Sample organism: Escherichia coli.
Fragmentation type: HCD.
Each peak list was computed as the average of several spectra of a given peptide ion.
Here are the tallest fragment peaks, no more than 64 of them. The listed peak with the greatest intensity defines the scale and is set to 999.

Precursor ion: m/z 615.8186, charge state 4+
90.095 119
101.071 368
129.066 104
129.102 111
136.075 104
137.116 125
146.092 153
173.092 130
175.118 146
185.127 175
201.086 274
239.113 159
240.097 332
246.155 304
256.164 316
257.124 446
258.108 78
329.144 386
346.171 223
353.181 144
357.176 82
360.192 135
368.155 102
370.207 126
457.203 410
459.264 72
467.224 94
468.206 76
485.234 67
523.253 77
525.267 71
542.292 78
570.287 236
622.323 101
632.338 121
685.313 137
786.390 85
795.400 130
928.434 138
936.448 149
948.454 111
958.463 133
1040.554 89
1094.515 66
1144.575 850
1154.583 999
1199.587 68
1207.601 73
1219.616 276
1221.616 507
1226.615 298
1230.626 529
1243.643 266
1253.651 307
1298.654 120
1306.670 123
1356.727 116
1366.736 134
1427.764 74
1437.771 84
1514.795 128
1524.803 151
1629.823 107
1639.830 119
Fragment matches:
185.127 y1
256.164 y2
370.207 y3
632.338 y5
795.400 y6
958.463 y7
1154.583 y9
1253.651 y10
1366.736 y11
1437.771 y12
1524.803 y13
1639.830 y14
201.086 b2
329.144 b3
457.203 b4
570.287 b5
685.313 b6
936.448 b8
1094.515 b10
1207.601 b11
1306.670 b12
353.181 y3-NH3
173.092 a2
542.292 a5
1230.626 precursor++
240.097 internal-EQ-H2O
257.124 internal-QQ
258.108 internal-EQ
357.176 internal-QLD
360.192 internal-PVY
459.264 internal-VPVY
485.234 internal-QQLD
523.253 internal-PVYY
101.071 immonium Q
136.075 immonium Y
Possible sequences:
1. AEQQLDK[+8.0142]DSAIVPVYYYVNAR[+10.0083]	high, 99%
Chemical formula: C98[13C]12H168N22[15N]6O35
Calculated monoisotopic mass: 2459.2452 Da
Intensity explained: 59%
Backbone bonds with an ion: 17 of 20
Species: Escherichia coli